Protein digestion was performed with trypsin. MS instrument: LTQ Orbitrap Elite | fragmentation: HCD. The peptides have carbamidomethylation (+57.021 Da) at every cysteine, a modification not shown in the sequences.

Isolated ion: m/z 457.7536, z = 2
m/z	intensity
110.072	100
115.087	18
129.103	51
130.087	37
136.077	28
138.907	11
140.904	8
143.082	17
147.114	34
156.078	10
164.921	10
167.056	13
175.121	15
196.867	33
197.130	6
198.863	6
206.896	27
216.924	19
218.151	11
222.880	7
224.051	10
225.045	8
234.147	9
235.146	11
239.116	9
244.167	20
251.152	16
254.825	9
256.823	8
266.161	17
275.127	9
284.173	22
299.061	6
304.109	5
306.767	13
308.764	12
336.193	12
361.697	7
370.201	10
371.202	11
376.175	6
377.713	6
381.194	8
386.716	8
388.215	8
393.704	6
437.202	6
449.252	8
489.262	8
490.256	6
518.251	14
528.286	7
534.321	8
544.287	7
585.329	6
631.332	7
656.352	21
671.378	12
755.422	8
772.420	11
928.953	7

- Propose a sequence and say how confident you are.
  AATHHLHK 99%

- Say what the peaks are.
  - imm H, 110.072
- y1-H2O, 129.103
- y1-NH3, 130.087
- y1, 147.114
- y2, 284.173
- a2, 115.087
- y2-H2O, 266.161
- b2, 143.082
- b5, 518.251
- y5, 671.378
- y5++, 336.193
- y6, 772.420
- int(THHL), 489.262
- y6++, 386.716
- b4, 381.194
- y4, 534.321
- b6, 631.332
- a5, 490.256
- int(THH), 376.175
- y6-H2O++, 377.713

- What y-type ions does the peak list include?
  y1, y2, y4, y5 and y6.

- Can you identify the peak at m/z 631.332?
  Peak at m/z 631.332, assigned b6: the first 6 residues (AATHHL), charge 1+.